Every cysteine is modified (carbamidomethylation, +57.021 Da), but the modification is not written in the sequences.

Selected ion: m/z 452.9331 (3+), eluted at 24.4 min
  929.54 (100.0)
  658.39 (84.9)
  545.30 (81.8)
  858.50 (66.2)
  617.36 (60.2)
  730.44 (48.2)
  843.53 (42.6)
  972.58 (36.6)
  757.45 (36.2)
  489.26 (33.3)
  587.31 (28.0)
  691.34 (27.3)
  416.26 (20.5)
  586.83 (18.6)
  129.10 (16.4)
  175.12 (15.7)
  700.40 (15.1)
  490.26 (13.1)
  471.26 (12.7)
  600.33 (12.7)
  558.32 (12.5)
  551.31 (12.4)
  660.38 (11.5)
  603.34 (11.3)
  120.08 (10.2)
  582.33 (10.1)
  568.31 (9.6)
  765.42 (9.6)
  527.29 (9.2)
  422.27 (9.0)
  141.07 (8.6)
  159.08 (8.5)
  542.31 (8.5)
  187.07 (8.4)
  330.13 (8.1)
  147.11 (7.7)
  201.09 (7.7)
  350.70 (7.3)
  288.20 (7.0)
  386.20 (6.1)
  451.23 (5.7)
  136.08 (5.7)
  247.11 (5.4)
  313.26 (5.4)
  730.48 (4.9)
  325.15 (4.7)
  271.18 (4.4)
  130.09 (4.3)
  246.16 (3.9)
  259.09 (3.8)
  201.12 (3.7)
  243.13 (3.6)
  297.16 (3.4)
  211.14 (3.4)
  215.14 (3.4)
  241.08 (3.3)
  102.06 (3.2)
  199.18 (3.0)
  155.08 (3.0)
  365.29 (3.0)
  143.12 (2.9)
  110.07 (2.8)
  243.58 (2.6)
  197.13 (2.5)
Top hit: IADKATVLEQLR
Reliability: 0.99
Modified residues: none | Elemental formula: C59H105N17O19 | Precursor error: +0.2 ppm | Share of listed intensity explained: 47% | Cleavages seen: 9 of 11 | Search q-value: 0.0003 | Source protein: Uncharacterized protein (CHLRE_12g497350v5, A0A2K3D3G3) | Position in protein: 1312-1323 | Organism: Chlamydomonas reinhardtii | Observed mass: 1355.777 Da | Stretches of unproven order: I1-A2, D3-K4
Fragment assignments: 929.54 y8; 658.39 y5; 545.30 y4; 858.50 y7; 757.45 y6; 416.26 y3; 586.83 y10++; 175.12 y1; 600.33 b6; 582.33 b6-H2O; 527.29 y4-H2O; 288.20 y2; 386.20 int ADKA; 271.18 y2-NH3; 201.12 int TV; 243.13 int LE; 215.14 int LE-CO; 102.06 E immonium
Likely also present: ADAEELLKENVK (3+, m/z 453.58): 147.11 y1; 187.07 b2; 489.26 y4; 617.36 y5; 730.44 y6; 843.53 y7; 972.58 y8

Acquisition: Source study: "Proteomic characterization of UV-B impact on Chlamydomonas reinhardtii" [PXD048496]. The sample derives from Chlamydomonas reinhardtii. Sample conditions: material: cells, membrane-enriched pellet; treatment: control (UV-B blocked); time: 16 h; medium: High Salt Medium. Cleaved with trypsin. Tandem mass spectra were obtained on Q Exactive HF.